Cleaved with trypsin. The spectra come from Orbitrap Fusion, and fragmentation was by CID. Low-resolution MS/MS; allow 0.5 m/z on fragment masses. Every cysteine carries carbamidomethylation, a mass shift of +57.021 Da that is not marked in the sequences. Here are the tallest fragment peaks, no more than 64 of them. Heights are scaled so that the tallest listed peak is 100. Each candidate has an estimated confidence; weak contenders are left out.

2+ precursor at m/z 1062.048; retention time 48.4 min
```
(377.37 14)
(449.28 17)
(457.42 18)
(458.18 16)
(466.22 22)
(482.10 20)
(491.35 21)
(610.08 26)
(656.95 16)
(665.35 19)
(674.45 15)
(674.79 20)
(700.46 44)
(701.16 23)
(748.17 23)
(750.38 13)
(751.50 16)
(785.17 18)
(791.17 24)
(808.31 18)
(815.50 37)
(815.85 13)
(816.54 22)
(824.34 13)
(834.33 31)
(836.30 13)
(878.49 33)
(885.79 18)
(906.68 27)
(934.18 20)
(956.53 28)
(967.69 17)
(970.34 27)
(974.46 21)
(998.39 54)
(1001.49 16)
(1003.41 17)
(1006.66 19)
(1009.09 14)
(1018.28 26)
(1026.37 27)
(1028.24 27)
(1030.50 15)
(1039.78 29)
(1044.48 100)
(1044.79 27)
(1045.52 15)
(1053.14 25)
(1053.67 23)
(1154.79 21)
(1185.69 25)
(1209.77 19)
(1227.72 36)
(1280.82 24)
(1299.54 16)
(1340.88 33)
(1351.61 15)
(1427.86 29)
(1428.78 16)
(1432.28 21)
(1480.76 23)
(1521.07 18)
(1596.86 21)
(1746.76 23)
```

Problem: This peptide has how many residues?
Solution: Peptide length = 21 residues.

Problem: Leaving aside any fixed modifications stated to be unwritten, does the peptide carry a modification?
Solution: No, there is none to report.

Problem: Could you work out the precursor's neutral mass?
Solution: 2122.081 Da, calculated as (m/z − 1.00728) × 2.

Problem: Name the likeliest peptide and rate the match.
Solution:
1) AANEAPAAEAPSQSKPLLTEK (99%)

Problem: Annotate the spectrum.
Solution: 700.46 = y6 | 1227.72 = y11 | 878.49 = b10-H2O | 834.33 = y16^2+ | 1427.86 = y13 | 1053.14 = prec-H2O^2+ | 1280.82 = y12-H2O | 1480.76 = y14-H2O | 1746.76 = b18 | 934.18 = y18^2+ | 1209.77 = y11-H2O | 808.31 = b9-NH3 | 457.42 = b5 | 1428.78 = y13 isotope | 377.37 = y3